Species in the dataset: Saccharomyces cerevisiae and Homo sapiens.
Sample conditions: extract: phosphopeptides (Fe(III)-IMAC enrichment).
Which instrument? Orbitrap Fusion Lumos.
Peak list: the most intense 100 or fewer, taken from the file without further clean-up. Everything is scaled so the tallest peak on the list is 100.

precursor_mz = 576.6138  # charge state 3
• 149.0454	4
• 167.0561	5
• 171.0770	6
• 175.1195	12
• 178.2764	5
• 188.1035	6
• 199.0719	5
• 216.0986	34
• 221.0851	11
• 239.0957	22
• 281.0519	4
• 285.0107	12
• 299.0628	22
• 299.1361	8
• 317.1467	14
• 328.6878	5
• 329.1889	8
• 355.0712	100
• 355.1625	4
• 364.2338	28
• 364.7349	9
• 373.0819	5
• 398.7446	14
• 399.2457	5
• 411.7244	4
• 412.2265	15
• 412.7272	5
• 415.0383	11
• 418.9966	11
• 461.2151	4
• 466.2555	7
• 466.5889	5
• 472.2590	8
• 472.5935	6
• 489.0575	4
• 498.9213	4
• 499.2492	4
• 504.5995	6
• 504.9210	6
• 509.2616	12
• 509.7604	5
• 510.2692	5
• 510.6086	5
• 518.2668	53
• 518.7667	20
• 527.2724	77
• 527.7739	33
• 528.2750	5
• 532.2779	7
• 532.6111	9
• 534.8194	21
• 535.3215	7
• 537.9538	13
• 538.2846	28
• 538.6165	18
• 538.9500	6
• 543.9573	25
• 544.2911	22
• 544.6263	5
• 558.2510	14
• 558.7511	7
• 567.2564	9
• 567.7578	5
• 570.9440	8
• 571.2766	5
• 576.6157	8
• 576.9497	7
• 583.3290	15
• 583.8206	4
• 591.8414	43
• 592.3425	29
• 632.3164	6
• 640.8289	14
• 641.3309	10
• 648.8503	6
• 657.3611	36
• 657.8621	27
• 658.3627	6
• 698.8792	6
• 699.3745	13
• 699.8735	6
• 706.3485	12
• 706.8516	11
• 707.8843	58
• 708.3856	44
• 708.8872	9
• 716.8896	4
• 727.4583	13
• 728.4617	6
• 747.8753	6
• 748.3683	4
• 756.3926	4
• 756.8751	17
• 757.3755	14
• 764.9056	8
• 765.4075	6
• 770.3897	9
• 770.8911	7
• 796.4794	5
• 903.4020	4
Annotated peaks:
ion	m/z
y(1)	175.1195
y(6)	727.4583
y(6)++	364.2338
y(11)++	640.8289
y(12)++	706.3485
y(13)++	756.8751
y(13)+++	504.9210
b(2)	216.0986
b(3)	317.1467
y(7)-H3PO4	796.4794
y(7)-H3PO4++	398.7446
y(10)-H3PO4++	534.8194
y(11)-H3PO4++	591.8414
y(11)-NH3++	632.3164
y(12)-H3PO4++	657.3611
y(13)-H3PO4++	707.8843
y(13)-H2O++	747.8753
y(14)-H3PO4++	764.9056
b(2)-NH3	199.0719
b(3)-H2O	299.1361
b(9)-H3PO4	903.4020
a(2)	188.1035
prec-H3PO4+++	543.9573
prec-NH3+++	570.9440
prec+++	576.6157
y(6)++ iso1	364.7349
y(7)-H3PO4++ iso1	399.2457
y(10)-H3PO4++ iso1	535.3215
prec-H3PO4+++ iso1	544.2911
prec-H3PO4+++ iso2	544.6263
prec-NH3+++ iso1	571.2766
prec+++ iso1	576.9497
y(11)-H3PO4++ iso1	592.3425
y(11)++ iso1	641.3309
y(12)-H3PO4++ iso1	657.8621
y(12)-H3PO4++ iso2	658.3627
y(12)++ iso1	706.8516
y(13)-H3PO4++ iso1	708.3856
y(13)-H3PO4++ iso2	708.8872
y(6) iso1	728.4617
y(13)-H2O++ iso1	748.3683
y(13)++ iso1	757.3755
y(14)-H3PO4++ iso1	765.4075
Rank 1: TNTMNGSKS[Phospho]PVISRR (98%)
Modifications: phosphorylation on S9 | Precursor error: +0.6 ppm | Explained intensity: 47% | Bond coverage: 5 of 14 | Observed mass: 1726.820 Da | Order taken from the database: T1-N2, N5-S9, P10-R14